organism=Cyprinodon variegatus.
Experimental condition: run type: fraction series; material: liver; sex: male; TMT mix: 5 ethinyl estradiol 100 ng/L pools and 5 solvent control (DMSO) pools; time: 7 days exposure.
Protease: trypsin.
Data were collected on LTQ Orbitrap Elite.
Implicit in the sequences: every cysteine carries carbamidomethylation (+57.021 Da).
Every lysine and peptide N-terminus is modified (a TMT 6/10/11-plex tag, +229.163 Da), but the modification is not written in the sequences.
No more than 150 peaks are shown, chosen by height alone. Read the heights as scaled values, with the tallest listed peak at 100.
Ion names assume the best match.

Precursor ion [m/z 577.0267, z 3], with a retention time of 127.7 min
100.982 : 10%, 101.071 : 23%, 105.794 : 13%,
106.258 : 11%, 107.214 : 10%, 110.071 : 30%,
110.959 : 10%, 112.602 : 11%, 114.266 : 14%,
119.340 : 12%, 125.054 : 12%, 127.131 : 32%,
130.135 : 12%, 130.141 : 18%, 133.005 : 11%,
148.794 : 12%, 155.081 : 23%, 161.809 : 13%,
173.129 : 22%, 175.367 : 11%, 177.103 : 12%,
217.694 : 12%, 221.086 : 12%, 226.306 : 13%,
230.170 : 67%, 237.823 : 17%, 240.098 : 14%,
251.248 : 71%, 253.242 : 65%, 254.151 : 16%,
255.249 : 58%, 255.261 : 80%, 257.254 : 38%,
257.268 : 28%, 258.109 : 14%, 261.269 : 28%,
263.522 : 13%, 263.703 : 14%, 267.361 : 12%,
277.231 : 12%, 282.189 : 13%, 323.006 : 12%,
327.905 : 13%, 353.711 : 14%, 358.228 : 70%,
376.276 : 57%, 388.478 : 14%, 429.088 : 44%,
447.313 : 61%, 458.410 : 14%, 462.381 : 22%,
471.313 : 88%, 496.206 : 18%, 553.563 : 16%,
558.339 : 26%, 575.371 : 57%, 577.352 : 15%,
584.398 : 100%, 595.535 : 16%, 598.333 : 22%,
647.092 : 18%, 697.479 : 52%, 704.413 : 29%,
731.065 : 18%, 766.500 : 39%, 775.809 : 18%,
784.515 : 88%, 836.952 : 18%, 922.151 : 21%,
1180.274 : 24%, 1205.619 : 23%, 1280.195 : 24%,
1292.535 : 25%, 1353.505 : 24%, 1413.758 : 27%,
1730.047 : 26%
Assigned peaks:
376.276	y1 +K
447.313	y2 +A
575.371	y3 +Q
704.413	y4 +E
358.228	b1 +Q
471.313	b2 +I
584.398	b3 +L
697.479	b4 +L
784.515	b5 +S
558.339	y3-NH3
766.500	b5-H2O
101.071	Imm-Q
230.170	intact tag
127.131	reporter
130.135	reporter
130.141	reporter
Putative IDs: {"QILLSLQEQAK": "firm"}
PTMs: only the fixed ones
Formula: C72[13C]8H139N17[15N]2O22
Precursor error: +1.8 ppm
Explained intensity: 40%
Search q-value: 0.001
Source protein: Tetraspanin (A0A3Q2CAV8)
Residues: 127-137
Protein's organism: Cyprinodon variegatus
Measured neutral mass: 1728.058 Da
Order not shown by the fragments: L6-Q7